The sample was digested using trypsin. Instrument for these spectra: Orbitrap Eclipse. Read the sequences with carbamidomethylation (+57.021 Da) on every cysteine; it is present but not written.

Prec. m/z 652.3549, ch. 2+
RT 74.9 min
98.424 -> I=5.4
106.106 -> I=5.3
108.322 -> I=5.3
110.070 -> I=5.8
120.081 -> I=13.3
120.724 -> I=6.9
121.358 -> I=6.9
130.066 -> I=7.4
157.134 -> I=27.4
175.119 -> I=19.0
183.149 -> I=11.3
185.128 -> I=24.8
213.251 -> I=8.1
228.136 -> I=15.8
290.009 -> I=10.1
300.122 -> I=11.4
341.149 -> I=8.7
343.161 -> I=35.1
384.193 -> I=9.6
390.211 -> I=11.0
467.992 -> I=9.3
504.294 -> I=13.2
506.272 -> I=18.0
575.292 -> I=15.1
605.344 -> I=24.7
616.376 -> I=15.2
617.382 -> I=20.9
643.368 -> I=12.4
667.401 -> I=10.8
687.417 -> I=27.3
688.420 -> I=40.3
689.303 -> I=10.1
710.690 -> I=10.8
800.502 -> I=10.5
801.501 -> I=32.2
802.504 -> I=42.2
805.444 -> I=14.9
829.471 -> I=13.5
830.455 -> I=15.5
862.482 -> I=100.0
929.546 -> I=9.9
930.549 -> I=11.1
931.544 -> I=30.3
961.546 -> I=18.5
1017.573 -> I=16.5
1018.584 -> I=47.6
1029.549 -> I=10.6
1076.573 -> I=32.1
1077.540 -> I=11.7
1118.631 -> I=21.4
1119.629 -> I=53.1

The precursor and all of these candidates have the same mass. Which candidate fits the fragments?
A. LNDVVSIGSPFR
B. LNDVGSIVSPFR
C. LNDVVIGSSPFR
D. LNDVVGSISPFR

LNDVGSIVSPFR, choice B.

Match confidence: 0.99
Ion assignments:
mz,ion
862.482,y(8)
343.161,b(3)
1076.573,y(10)
605.344,y(5)
175.119,y(1)
961.546,y(9)
506.272,y(4)
228.136,b(2)
805.444,y(7)
120.081,imm F